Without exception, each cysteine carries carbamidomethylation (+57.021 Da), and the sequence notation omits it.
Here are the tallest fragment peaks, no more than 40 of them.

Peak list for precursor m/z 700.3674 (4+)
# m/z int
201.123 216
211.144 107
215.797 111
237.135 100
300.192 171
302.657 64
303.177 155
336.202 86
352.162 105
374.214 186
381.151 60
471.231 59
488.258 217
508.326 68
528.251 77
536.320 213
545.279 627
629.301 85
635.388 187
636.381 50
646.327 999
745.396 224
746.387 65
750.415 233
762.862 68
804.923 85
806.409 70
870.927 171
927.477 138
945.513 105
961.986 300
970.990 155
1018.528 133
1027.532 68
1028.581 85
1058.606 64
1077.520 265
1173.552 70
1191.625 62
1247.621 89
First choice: SLVVHVDPDDLGLGGHELSLVTGNAGAR
Chance of being right: 0.99
Molecular formula: C120H196N36O41 | Calculated monoisotopic mass: 2797.4359 Da | Mass error: +1.7 ppm | Matched intensity: 88% | Bonds covered: 18 of 27 | Protein's organism: Echinococcus multilocularis
Peak annotations: 201.123 is b2 | 237.135 is internal-VH | 300.192 is b3 | 303.177 is y3 | 336.202 is internal-VVH | 352.162 is internal-HVD | 374.214 is y4 | 381.151 is internal-GGHE | 471.231 is y5-NH3 | 488.258 is y5 | 508.326 is a5 | 528.251 is y6-NH3 | 536.320 is b5 | 545.279 is y6 | 629.301 is y7-NH3 | 635.388 is b6 | 646.327 is y7 | 745.396 is y8 | 750.415 is b7 | 804.923 is y17++ | 806.409 is b16++ | 870.927 is b17++ | 927.477 is b18++ | 945.513 is y10 | 961.986 is b19-H2O++ | 970.990 is b19++ | 1018.528 is b20-H2O++ | 1027.532 is b20++ | 1077.520 is b10 | 1247.621 is b12

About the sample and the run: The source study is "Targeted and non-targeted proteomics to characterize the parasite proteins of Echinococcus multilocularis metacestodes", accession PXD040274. Sample source (organism): Echinococcus multilocularis. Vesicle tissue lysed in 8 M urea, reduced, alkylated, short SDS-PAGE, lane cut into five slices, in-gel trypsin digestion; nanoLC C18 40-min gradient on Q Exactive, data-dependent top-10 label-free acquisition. Sample details: material: metacestode vesicle tissue; method: nanoLC C18, Q Exactive, data-dependent label-free. Digestion of the proteins employed trypsin. Note that fragmentation was by HCD.